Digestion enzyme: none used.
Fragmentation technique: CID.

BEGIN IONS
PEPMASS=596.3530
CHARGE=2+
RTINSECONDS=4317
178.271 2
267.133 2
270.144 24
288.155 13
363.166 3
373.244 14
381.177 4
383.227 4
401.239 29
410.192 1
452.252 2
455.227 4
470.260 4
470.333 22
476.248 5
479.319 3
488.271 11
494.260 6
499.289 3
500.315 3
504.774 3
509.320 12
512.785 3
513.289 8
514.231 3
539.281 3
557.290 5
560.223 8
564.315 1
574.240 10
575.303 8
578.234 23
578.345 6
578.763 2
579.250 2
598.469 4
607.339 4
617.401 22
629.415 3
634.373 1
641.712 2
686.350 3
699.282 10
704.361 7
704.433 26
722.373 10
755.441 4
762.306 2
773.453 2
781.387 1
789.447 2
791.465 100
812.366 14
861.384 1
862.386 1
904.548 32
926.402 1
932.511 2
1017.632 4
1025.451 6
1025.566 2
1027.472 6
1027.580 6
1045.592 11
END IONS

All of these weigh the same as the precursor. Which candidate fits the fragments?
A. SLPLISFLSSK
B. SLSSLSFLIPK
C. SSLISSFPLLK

Final answer: C, SSLISSFPLLK. Ion matches (b and y): 1 for A, 9 for B and 14 for C.

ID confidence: near certain
What each peak is: b3-H2O 270.144; b3 288.155; a4 373.244; b4-H2O 383.227; b4 401.239; b5-H2O 470.260; y4 470.333; b5 488.271; y9-H2O++ 500.315; y9++ 509.320; b6-H2O 557.290; b6 575.303; y5 617.401; b7-H2O 704.361; y6 704.433; b7 722.373; y7-H2O 773.453; y7 791.465; y8 904.548; b9 932.511; y9 1017.632; b10-H2O 1027.580; b10 1045.592